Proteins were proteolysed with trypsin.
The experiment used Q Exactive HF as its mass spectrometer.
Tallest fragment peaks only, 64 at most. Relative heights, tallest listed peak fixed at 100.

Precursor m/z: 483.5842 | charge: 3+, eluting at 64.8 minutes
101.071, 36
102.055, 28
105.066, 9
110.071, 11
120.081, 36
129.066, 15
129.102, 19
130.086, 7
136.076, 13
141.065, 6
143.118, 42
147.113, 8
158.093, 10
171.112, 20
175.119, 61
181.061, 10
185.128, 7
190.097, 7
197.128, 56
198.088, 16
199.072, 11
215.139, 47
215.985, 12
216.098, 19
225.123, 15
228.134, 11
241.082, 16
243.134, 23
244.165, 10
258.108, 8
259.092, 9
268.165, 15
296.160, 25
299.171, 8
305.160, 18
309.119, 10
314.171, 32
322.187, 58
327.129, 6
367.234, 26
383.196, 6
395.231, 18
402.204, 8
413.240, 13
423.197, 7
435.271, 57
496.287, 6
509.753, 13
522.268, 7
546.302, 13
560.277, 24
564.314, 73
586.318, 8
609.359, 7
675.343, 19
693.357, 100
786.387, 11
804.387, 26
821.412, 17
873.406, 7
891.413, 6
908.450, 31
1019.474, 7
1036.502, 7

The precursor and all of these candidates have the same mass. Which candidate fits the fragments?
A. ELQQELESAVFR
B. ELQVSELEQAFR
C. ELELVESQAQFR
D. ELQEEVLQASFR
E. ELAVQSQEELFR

Which one? E, ELAVQSQEELFR. Counting the matched b and y ions gives 3 for A, 3 for B, 3 for C, 3 for D and 11 for E.

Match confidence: 99%
Marked peaks: Q immonium 101.071; a1+ 102.055; F immonium 120.081; int AV-CO 143.118; y1-NH3+ 158.093; int AV 171.112; y1+ 175.119; int LA 185.128; int QS-H2O 198.088; a2+ 215.139; int QS 216.098; b2-H2O+ 225.123; int VQ 228.134; int EE-H2O 241.082; b2+ 243.134; int QE 258.108; int EE 259.092; b3-H2O+ 296.160; int AVQ 299.171; y2-NH3+ 305.160; b3+ 314.171; y2+ 322.187; b4-H2O+ 395.231; y6-H2O++ 402.204; b4+ 413.240; y3+ 435.271; y8-H2O++ 509.753; y4-H2O+ 546.302; y4+ 564.314; y5-H2O+ 675.343; y5+ 693.357; y6-NH3+ 804.387; y6+ 821.412; y7-NH3+ 891.413; y7+ 908.450; y8-NH3+ 1019.474; y8+ 1036.502